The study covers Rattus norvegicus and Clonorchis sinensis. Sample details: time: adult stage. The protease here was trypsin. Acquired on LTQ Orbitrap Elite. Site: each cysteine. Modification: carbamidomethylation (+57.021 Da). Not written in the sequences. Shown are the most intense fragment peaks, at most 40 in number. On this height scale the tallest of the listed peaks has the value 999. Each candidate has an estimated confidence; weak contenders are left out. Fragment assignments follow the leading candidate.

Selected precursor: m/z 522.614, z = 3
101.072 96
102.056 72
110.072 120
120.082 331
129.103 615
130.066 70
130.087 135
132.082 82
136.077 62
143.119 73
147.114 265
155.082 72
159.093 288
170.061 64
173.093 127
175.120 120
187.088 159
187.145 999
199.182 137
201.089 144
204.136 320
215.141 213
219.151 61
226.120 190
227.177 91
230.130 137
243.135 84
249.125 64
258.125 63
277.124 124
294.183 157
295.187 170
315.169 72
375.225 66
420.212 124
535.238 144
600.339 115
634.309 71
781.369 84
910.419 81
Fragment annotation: 187.145 a2; 129.103 y1-H2O; 120.082 imm F; 204.136 y2; 147.114 y1; 215.141 b2; 201.089 internal-EA; 535.238 y5; 130.087 y1-NH3; 173.093 internal-EA-CO; 420.212 y4; 243.135 internal-LE; 910.419 y8; 315.169 y3-H2O; 102.056 imm E; 634.309 y6
Best candidate: TLEALKEFVDSEGK (0.99)
Modifications: none
Chemical formula: C69H112N16O25
Intensity explained: 59%